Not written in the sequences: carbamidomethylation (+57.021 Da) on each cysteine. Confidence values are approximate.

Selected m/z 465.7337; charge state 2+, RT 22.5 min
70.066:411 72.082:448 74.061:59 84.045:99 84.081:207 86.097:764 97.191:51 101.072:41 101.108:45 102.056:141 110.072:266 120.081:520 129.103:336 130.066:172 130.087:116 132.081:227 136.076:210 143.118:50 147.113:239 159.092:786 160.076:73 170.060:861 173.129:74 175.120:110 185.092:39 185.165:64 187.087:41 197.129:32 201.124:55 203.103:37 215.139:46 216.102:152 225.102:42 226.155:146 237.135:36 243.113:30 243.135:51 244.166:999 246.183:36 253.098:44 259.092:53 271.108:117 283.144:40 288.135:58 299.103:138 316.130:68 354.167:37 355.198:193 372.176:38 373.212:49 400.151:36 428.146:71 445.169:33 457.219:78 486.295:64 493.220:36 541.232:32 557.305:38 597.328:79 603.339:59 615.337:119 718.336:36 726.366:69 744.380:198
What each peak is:
147.113,y1 +K
244.166,y2 +P
373.212,y3 +E
486.295,y4 +I
615.337,y5 +E
744.380,y6 +E
316.130,b2 +WE
445.169,b3 +E
129.103,y1-H2O
130.087,y1-NH3
226.155,y2-H2O
355.198,y3-H2O
597.328,y5-H2O
726.366,y6-H2O
288.135,a2
457.219,prec-NH3 2+
215.139,int EI-CO
243.135,int EI
259.092,int EE
354.167,int EEI-H2O
372.176,int EEI
70.066,imm. P
84.045,imm. E-H2O
84.081,imm. K-NH3
86.097,imm. L/I
101.108,imm. K
102.056,imm. E
159.092,imm. W
Best hit: WEEIEPK
Estimated probability: 99%
Modified residues: none
Theoretical neutral mass: 929.4494 Da
Mass error: +3.6 ppm
Intensity explained: 56%
Backbone bonds with an ion: 6 of 6
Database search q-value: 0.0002
From protein: Juvenile hormone binding protein (Q94607)
Neutral mass: 929.453 Da

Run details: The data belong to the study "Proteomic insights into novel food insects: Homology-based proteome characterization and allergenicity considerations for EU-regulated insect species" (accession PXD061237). Six edible insect species were profiled by nanoflow LC-MS/MS to build homology-based protein databases and detect allergens. The design compares species rather than treatments. The sample: material: dried whole insect powder. The protease here was trypsin. Which instrument? Q Exactive HF.